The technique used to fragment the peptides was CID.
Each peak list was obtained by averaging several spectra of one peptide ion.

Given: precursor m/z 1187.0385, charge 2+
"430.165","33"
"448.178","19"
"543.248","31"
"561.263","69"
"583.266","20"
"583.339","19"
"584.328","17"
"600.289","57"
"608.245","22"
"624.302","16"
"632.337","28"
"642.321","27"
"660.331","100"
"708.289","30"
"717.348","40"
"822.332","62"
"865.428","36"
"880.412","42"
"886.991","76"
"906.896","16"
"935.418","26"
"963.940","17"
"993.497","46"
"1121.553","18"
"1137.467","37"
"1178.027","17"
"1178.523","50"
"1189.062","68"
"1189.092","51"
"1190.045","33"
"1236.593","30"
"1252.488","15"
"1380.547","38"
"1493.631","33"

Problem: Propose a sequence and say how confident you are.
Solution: ASMSALVGYLQDSDINTNC(cam)EGK (99%)

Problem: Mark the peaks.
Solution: b7 = 660.331, b6 = 561.263, y7 = 822.332, p-17^2 = 1178.523, b10 = 993.497, b9 = 880.412, b8 = 717.348, y12 = 1380.547, y10 = 1137.467, b5-18 = 430.165, y13 = 1493.631, b6-18 = 543.248, b12 = 1236.593, y6 = 708.289, a7 = 632.337, b7-18 = 642.321, y8 = 935.418, b5 = 448.178, b11 = 1121.553, p-18^2 = 1178.027, y16^2 = 906.896, y11 = 1252.488

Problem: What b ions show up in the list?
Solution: b5, b6, b7, b8, b9, b10, b11 and b12.